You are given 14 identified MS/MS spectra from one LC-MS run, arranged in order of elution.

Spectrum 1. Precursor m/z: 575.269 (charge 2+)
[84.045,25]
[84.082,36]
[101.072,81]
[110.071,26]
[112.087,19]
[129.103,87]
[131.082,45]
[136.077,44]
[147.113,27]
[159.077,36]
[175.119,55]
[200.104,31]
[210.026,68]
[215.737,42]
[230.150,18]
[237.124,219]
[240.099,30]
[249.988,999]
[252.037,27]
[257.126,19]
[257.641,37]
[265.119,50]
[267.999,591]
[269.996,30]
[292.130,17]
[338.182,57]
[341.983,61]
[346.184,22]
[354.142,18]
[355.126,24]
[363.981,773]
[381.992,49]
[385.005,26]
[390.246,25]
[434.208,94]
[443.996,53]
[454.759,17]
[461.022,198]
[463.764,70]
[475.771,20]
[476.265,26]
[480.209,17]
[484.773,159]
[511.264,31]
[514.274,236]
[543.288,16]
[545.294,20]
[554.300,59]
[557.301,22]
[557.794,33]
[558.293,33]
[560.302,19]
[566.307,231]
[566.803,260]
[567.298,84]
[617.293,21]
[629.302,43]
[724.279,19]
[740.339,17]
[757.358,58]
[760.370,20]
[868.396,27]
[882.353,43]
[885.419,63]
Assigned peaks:
Q-NH3 immonium 84.045
Q immonium 101.072
R-NH3 immonium 112.087
Y immonium 136.077
y(1) 175.119
a(2) 237.124
y(5)^2 257.641
b(2) 265.119
y(3) 346.184
y(8)-H2O^2 434.208
y(5) 514.274
y(6) 629.302
y(7)-NH3 740.339
y(7) 757.358
y(8)-NH3 868.396
y(8) 885.419
Interpretation: TYQQDPANGR
Conf.: almost certain, 99%
PTMs: none
Bonds covered: 6 of 9
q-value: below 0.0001
Neutral mass: 1148.523 Da

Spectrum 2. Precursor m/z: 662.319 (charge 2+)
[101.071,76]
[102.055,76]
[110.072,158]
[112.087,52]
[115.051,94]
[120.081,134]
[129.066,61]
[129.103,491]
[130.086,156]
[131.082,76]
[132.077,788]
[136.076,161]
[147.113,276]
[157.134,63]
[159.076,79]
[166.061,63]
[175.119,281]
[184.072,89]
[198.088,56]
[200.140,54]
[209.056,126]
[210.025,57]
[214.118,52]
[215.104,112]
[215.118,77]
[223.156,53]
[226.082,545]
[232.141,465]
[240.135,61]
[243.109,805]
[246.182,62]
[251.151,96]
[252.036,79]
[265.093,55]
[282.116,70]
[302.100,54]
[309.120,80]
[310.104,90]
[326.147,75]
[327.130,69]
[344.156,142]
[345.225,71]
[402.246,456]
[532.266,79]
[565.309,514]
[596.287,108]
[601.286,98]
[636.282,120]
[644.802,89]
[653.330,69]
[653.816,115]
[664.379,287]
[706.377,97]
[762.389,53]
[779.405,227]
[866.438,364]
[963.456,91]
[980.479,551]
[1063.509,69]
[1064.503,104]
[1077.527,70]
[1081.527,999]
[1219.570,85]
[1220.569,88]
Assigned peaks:
Q immonium 101.071
R-NH3 immonium 112.087
Y immonium 136.076
y(1) 175.119
internal-DV 215.104
b(2)-NH3 226.082
y(2) 232.141
b(2) 243.109
b(3)-H2O 326.147
b(3)-NH3 327.130
b(3) 344.156
y(3) 345.225
y(4) 402.246
y(10)-H2O^2 532.266
y(5) 565.309
y(11)-H2O^2 596.287
y(6) 664.379
y(7) 779.405
y(8) 866.438
y(9)-NH3 963.456
y(9) 980.479
y(10)-H2O 1063.509
y(10)-NH3 1064.503
y(10) 1081.527
Interpretation: NQTNSDVYGIGR
Conf.: almost certain, 99%
PTMs: none
Bonds covered: 10 of 11
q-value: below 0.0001
Neutral mass: 1322.623 Da

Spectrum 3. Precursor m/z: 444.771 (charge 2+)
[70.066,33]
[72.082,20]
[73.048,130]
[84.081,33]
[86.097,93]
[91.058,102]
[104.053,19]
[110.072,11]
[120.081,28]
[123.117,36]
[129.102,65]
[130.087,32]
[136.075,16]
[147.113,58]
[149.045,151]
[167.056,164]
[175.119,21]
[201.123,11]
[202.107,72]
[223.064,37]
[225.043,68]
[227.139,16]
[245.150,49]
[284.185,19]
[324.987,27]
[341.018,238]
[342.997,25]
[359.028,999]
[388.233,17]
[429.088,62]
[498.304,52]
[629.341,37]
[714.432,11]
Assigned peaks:
K-NH3 immonium 84.081
L/I immonium 86.097
M immonium 104.053
y(1)-H2O 129.102
y(1)-NH3 130.087
y(1) 147.113
b(4) 498.304
b(5) 629.341
y(6)-H2O 714.432
Interpretation: RILDMIK
Conf.: highly likely, 85%
PTMs: none
Bonds covered: 3 of 6
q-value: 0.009
Neutral mass: 887.527 Da

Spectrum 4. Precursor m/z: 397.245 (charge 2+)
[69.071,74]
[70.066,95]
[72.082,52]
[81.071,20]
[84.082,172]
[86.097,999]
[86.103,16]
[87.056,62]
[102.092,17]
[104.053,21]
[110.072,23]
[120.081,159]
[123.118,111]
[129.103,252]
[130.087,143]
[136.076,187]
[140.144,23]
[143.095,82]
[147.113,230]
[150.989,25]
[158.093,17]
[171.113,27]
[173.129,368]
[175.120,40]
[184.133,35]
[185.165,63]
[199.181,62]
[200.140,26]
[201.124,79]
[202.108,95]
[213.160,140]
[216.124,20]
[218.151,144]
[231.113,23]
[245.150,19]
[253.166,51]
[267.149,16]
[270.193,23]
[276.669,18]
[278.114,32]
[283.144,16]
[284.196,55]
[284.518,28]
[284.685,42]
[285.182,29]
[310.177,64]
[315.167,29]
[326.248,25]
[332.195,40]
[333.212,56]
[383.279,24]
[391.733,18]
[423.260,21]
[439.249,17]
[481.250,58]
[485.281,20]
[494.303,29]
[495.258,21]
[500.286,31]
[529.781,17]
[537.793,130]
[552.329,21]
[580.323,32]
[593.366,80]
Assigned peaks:
V immonium 72.082
K-NH3 immonium 84.082
L/I immonium 86.097
y(1)-H2O 129.103
y(1)-NH3 130.087
Y immonium 136.076
y(1) 147.113
internal-VA 171.113
a(2) 173.129
internal-IV-CO 185.165
b(2) 201.124
internal-IV 213.160
internal-IVA 284.196
y(2) 310.177
y(3) 423.260
y(4) 494.303
y(5) 593.366
Interpretation: SIVALYK
Conf.: highly likely, 95%
PTMs: none
Bonds covered: 5 of 6
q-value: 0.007
Neutral mass: 792.475 Da

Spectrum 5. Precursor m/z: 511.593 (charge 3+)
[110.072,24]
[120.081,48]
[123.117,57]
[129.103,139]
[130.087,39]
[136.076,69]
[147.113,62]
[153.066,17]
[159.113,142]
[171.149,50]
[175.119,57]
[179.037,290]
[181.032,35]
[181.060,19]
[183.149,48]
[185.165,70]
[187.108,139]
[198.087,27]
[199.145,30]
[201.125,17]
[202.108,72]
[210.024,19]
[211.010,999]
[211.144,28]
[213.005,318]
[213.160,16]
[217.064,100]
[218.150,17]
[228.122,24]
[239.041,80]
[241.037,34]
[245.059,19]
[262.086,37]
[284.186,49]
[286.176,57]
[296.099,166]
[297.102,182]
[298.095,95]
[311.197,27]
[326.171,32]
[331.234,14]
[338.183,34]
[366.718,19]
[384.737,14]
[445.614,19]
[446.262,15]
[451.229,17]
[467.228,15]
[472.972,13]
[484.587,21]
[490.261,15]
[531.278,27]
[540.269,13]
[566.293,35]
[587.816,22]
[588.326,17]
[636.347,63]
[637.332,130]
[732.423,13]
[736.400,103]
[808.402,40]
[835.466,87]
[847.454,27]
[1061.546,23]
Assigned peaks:
y(1)-H2O 129.103
y(1)-NH3 130.087
y(1) 147.113
b(2)-CH4SO 198.087
y(2)-NH3 201.125
y(2) 218.150
b(2)-NH3 245.059
b(2) 262.086
y(3) 331.234
y(7)^2 366.718
y(4) 446.262
precursor-CH4SO^3 490.261
y(10)^2 531.278
y(11)^2 587.816
y(12)^2 636.347
y(7) 732.423
y(8) 847.454
y(10) 1061.546
Interpretation: M[Oxidation]NPLDVDSAKDLAK
Conf.: highly likely, 90%
PTMs: oxidation on M1
Bonds covered: 9 of 13
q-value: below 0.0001
Neutral mass: 1531.757 Da

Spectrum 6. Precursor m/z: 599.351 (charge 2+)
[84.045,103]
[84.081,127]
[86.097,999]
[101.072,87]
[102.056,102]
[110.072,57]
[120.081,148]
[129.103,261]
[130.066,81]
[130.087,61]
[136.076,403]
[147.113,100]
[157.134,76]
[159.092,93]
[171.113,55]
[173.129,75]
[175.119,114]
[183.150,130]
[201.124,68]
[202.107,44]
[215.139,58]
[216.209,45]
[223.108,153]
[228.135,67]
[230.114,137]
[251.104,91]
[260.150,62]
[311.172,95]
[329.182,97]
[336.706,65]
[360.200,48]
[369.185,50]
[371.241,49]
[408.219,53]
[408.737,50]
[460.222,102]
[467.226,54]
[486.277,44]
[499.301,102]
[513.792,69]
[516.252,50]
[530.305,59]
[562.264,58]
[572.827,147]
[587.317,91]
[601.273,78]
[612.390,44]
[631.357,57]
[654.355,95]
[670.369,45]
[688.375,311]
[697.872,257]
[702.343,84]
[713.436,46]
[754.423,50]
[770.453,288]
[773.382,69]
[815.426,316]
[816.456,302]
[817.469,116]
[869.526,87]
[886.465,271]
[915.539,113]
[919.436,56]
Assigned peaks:
L/I immonium 86.097
y(1) 175.119
b(3) 228.135
b(4)-H2O 311.172
b(4) 329.182
y(3) 371.241
y(5) 499.301
y(6) 612.390
y(7) 713.436
y(8) 770.453
y(9) 869.526
Interpretation: GGLTVGTIGAPVR
Conf.: almost certain, 99%
PTMs: none
Bonds covered: 8 of 12
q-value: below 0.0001
Neutral mass: 1196.687 Da

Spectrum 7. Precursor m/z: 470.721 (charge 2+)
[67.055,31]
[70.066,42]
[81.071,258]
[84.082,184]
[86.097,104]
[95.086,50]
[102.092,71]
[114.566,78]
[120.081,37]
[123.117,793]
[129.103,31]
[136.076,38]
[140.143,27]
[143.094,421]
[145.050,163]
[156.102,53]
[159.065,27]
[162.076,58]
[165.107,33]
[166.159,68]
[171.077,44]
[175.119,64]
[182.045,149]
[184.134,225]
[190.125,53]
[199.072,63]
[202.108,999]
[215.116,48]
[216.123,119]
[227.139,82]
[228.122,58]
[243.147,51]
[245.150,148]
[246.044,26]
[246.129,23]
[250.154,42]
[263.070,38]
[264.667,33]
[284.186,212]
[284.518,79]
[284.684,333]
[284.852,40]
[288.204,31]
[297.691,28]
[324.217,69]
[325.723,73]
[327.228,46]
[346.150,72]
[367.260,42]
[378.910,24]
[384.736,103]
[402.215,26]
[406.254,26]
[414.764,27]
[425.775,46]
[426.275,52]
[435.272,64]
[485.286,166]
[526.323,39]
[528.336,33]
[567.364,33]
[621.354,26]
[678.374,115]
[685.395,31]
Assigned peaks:
L/I immonium 86.097
F immonium 120.081
y(1) 175.119
b(2)-CH4SO 199.072
b(2) 263.070
y(2) 288.204
y(3) 435.272
y(4) 621.354
y(5) 678.374
Interpretation: DM[Oxidation]GWFLR
Conf.: highly likely, 90%
PTMs: oxidation on M2
Bonds covered: 5 of 6
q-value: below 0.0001
Neutral mass: 939.427 Da

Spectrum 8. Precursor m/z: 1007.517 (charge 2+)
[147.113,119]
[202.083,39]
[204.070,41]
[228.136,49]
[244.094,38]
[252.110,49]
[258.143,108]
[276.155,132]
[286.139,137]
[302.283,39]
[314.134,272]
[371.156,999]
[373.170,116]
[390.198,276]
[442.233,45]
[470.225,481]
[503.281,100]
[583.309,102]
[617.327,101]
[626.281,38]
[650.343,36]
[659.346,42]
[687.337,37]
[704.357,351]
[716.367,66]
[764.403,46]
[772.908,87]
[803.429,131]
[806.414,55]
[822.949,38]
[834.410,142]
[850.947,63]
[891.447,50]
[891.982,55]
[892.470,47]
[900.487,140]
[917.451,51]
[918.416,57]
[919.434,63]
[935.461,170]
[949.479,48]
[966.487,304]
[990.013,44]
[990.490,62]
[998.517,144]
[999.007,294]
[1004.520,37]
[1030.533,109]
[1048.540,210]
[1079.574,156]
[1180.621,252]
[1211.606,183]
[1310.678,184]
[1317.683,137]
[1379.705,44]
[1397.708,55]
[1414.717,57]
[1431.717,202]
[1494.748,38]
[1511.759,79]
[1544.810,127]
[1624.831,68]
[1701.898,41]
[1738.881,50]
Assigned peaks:
y(1) 147.113
internal-SN 202.083
internal-IN 228.136
internal-NE 244.094
internal-NH 252.110
y(2)-H2O 258.143
y(2) 276.155
a(3) 286.139
b(3) 314.134
b(4) 371.156
y(3)-NH3 373.170
y(3) 390.198
a(5) 442.233
b(5) 470.225
y(4) 503.281
b(6) 583.309
y(5) 617.327
y(11)-H2O^2 650.343
y(11)^2 659.346
y(6)-NH3 687.337
y(6) 704.357
y(12)^2 716.367
y(13)-NH3^2 764.403
y(13)^2 772.908
y(7) 803.429
a(8) 806.414
b(8) 834.410
y(15)^2 850.947
y(16)-NH3^2 891.982
y(16)^2 900.487
b(9)-H2O 917.451
b(9) 935.461
y(8) 966.487
precursor-H2O^2 998.517
precursor-NH3^2 999.007
b(10)-H2O 1030.533
b(10) 1048.540
y(9) 1079.574
y(10) 1180.621
b(11) 1211.606
b(12) 1310.678
y(11) 1317.683
b(13)-H2O 1379.705
b(13) 1397.708
y(12) 1431.717
b(14) 1511.759
y(13) 1544.810
b(15) 1624.831
b(16) 1738.881
Interpretation: [Acetyl]-GDVGVINHTIYVSNLNEK
Conf.: almost certain, 99%
PTMs: acetylation on the N-terminus
Bonds covered: 16 of 17
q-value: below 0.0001
Neutral mass: 2013.019 Da

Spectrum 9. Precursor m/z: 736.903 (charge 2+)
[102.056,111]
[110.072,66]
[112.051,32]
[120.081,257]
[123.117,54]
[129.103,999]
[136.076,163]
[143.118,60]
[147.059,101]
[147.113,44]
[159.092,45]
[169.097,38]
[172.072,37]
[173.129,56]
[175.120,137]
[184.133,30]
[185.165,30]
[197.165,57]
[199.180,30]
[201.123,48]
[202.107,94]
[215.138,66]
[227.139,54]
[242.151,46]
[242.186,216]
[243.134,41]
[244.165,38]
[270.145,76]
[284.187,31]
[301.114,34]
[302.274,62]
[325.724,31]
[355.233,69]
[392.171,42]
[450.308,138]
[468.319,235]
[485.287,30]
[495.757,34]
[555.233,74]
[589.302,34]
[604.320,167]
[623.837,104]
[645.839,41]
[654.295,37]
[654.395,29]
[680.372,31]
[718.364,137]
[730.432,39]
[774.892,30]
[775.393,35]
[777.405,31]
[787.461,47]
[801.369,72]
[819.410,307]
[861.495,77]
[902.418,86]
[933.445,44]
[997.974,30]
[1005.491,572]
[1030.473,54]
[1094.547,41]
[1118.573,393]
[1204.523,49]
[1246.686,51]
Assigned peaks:
F immonium 120.081
W immonium 159.092
internal-PA 169.097
y(1) 175.120
b(2) 227.139
internal-LK 242.186
b(3) 355.233
b(4)-H2O 450.308
b(4) 468.319
y(5) 604.320
y(10)^2 623.837
b(5) 654.395
y(11)^2 680.372
y(6) 718.364
y(7) 819.410
y(8) 1005.491
y(9) 1118.573
Interpretation: [Acetyl]-ALKLWTNPANFR
Conf.: almost certain, 99%
PTMs: acetylation on the N-terminus
Bonds covered: 8 of 11
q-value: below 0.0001
Neutral mass: 1471.791 Da

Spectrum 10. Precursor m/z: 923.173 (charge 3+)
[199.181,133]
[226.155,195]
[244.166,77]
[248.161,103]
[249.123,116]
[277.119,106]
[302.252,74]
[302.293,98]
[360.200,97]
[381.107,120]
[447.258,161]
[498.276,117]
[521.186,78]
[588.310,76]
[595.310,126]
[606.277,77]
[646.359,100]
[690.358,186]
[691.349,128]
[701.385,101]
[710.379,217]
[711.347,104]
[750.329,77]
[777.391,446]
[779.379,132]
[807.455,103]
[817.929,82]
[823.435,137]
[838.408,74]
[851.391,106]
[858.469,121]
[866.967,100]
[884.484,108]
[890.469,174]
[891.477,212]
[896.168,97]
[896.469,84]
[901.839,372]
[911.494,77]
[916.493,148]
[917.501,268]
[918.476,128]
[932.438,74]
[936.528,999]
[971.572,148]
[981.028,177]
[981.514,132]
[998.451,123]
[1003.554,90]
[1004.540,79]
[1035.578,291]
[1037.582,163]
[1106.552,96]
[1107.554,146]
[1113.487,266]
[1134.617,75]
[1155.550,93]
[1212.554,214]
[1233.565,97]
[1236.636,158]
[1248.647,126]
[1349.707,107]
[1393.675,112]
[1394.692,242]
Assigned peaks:
y(2) 248.161
b(5) 498.276
y(5) 595.310
b(13)-NH3^2 701.385
y(7) 807.455
b(8) 823.435
b(16)-NH3^2 858.469
b(16)^2 866.967
precursor-CH4SO^3 901.839
y(16)^2 916.493
precursor-NH3^3 917.501
b(9) 936.528
y(9)-CH4SO 971.572
b(18)^2 981.028
y(9) 1035.578
b(19)^2 1037.582
Interpretation: AGVNRPDLLPKEQTNVIDLVSM[Oxidation]LTK
Conf.: highly likely, 90%
PTMs: oxidation on M22
Bonds covered: 8 of 24
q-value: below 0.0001
Neutral mass: 2766.497 Da

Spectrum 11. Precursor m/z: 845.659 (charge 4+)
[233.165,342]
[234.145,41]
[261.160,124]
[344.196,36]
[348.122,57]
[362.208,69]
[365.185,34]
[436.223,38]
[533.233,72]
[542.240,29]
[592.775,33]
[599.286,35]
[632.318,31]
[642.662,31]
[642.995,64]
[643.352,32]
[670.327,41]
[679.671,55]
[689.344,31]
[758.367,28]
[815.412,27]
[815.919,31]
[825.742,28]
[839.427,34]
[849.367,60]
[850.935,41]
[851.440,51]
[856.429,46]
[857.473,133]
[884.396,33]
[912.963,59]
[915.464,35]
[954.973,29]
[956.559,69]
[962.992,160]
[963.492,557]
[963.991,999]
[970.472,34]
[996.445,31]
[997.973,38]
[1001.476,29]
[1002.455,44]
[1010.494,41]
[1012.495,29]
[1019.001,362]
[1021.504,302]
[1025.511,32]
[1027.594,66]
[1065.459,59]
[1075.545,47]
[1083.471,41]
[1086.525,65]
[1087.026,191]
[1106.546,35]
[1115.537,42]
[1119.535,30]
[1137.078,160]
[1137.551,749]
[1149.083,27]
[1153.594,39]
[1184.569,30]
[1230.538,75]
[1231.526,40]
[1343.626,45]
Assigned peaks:
y(2) 234.145
y(3) 365.185
y(4) 436.223
b(9)-H2O^2 533.233
b(9)^2 542.240
y(5) 599.286
b(5) 632.318
y(6) 670.327
y(18)^3 679.671
b(6) 689.344
b(7) 849.367
y(15)^2 856.429
y(16)^2 912.963
y(17)^2 970.472
b(8) 996.445
y(18)-NH3^2 1010.494
y(18)^2 1019.001
y(9) 1025.511
b(9)-H2O 1065.459
y(19)^2 1075.545
b(9) 1083.471
y(20)^2 1149.083
y(10) 1153.594
b(10) 1230.538
b(11) 1343.626
Interpretation: M[Oxidation]RVTQGC[Carbamidomethyl]FSFLPDLSDDQIKQQVAYAMSK
Conf.: almost certain, 99%
PTMs: oxidation on M1 and carbamidomethylation on C7
Bonds covered: 17 of 28
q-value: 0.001
Neutral mass: 3378.607 Da

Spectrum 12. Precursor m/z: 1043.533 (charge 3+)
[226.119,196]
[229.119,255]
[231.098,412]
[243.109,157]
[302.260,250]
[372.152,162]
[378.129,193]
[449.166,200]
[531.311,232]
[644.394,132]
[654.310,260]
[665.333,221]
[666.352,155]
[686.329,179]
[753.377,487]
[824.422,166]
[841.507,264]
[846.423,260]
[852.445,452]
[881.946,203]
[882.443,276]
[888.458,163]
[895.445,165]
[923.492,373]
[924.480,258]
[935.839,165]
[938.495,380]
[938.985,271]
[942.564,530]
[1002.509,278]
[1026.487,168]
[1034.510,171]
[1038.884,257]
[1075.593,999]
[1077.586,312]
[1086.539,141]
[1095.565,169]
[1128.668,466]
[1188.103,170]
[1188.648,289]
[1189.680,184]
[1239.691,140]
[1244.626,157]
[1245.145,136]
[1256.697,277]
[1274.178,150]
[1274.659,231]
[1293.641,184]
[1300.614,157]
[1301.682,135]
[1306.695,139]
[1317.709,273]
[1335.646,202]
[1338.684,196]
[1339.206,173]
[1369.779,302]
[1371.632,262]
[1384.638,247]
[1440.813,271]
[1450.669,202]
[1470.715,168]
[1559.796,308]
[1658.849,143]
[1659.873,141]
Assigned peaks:
internal-NQE 372.152
internal-FDD 378.129
internal-AFDD 449.166
b(6) 654.310
y(5) 665.333
b(7) 753.377
b(8) 852.445
b(9) 923.492
y(9) 1075.593
b(12) 1300.614
y(11) 1317.709
b(13) 1371.632
b(14) 1470.715
y(13) 1559.796
Interpretation: VPQEEAVVAFDDAVVNQELPTLVYFHAK
Conf.: highly likely, 90%
PTMs: none
Bonds covered: 11 of 27
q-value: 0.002
Neutral mass: 3127.577 Da

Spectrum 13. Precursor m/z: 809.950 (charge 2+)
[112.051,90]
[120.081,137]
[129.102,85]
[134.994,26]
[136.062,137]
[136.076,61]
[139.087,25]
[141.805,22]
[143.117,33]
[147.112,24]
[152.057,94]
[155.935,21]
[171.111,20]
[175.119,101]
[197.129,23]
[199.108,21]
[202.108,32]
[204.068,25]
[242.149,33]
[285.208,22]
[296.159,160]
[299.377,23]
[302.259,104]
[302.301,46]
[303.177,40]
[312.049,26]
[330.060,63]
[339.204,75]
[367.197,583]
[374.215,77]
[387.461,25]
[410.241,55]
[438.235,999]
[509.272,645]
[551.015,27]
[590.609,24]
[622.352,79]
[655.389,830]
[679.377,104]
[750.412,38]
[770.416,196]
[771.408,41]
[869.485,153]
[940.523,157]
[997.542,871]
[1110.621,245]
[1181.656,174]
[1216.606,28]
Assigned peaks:
internal-IG-CO 143.117
internal-IG 171.111
y(1) 175.119
internal-AIG 242.149
b(3) 296.159
y(2) 303.177
a(4) 339.204
b(4) 367.197
y(3) 374.215
a(5) 410.241
b(5) 438.235
b(6) 509.272
b(7) 622.352
y(6) 655.389
b(8) 679.377
b(9) 750.412
y(7) 770.416
y(8) 869.485
y(9) 940.523
y(10) 997.542
y(11) 1110.621
y(12) 1181.656
Interpretation: [Gln->pyro-Glu]-QALAAAIGAVDPALAQR
Conf.: almost certain, 99%
PTMs: cyclisation to pyroglutamate on the N-terminus
Bonds covered: 12 of 16
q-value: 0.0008
Neutral mass: 1617.885 Da

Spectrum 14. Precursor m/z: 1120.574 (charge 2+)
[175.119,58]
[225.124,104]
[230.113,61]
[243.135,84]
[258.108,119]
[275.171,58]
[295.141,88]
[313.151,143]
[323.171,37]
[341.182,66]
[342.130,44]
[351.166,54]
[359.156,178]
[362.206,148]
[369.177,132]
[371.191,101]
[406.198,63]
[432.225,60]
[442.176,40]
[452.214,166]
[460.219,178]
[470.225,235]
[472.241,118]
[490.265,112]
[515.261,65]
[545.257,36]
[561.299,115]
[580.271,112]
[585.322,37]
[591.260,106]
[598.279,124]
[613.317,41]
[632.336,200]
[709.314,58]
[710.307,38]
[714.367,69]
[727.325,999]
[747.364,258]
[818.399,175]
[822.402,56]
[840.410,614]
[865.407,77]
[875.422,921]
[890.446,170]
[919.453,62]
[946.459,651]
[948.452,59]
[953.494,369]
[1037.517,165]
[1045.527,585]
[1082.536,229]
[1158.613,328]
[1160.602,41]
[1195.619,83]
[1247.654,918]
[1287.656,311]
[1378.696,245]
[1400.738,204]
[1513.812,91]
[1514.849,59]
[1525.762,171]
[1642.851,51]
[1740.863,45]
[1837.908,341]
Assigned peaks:
internal-EL-H2O 225.124
internal-TQ 230.113
internal-EL 243.135
internal-QE 258.108
y(3) 275.171
a(4) 341.182
b(4)-H2O 351.166
internal-TQE 359.156
y(4) 362.206
b(4) 369.177
internal-QEL 371.191
b(5)-H2O 452.214
b(5) 470.225
internal-TQEL 472.241
y(5) 490.265
y(6) 561.299
b(6)-H2O 580.271
b(6) 598.279
y(7) 632.336
b(7)-H2O 709.314
b(7) 727.325
y(8) 747.364
y(9) 818.399
b(8)-H2O 822.402
b(8) 840.410
y(10) 875.422
y(11) 946.459
b(9) 953.494
y(12) 1045.527
b(10) 1082.536
y(13) 1158.613
b(11) 1195.619
y(14) 1287.656
y(15) 1400.738
y(16) 1513.812
y(17) 1642.851
Interpretation: [Gln->pyro-Glu]-QASVTQELLEIVAGADAAQSGAK
Conf.: almost certain, 99%
PTMs: cyclisation to pyroglutamate on the N-terminus
Bonds covered: 17 of 22
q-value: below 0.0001
Neutral mass: 2239.133 Da

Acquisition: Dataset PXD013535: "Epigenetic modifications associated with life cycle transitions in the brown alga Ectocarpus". Derived from Ectocarpus siliculosus. Sample details: strain: Ec32; material: histones from isolated nuclei; extract: acid-extracted histones, SDS-PAGE gel band, protease digest. Proteins were digested with trypsin. The fragmentation method was HCD, and the measurements were made on Q Exactive HF-X.